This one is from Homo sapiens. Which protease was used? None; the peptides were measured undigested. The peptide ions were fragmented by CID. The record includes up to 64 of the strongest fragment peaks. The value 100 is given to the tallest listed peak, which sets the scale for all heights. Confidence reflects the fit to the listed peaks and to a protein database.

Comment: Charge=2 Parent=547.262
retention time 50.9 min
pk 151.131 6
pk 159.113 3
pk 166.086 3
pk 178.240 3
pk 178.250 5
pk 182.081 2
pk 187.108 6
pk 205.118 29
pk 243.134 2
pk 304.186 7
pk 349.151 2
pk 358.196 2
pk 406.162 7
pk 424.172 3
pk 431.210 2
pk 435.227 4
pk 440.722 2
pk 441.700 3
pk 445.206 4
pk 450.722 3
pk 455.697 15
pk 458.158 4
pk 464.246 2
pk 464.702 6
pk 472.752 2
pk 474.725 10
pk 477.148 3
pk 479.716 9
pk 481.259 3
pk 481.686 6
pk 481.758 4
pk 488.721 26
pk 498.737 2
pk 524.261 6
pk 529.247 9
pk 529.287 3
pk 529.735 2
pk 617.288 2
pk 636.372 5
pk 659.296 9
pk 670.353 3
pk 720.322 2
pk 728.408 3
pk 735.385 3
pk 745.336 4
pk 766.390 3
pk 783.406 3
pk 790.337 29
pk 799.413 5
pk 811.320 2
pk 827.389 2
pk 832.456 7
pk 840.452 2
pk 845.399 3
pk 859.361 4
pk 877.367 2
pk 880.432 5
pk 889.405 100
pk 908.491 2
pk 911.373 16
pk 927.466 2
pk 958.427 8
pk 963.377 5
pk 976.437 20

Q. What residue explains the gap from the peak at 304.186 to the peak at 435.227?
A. Measured gap 131.041 versus residue mass 131.040: a match to methionine (M).

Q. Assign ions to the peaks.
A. {"187.11": "y2-H2O", "205.12": "y2", "304.19": "y3", "435.23": "y4", "445.21": "b7++", "479.72": "b8-H2O++", "481.26": "int HIMV", "488.72": "b8++", "659.30": "b5", "790.34": "b6", "799.41": "y7", "889.41": "b7", "958.43": "b8-H2O", "976.44": "b8"}

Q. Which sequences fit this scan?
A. YMNHIMVSV
Assignment confidence: 0.99
Alternatives: none

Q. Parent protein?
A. Transcription factor ETV6 (ETV6, P41212), residues 314 to 322.

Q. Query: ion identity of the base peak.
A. At m/z 889.405 the ion is b7, which denotes the first 7 residues (YMNHIMV), charge 1+.

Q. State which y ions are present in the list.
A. y2, y3, y4 and y7.

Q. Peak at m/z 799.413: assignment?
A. What appears at m/z 799.413 is y7, namely the last 7 residues (NHIMVSV), charge 1+.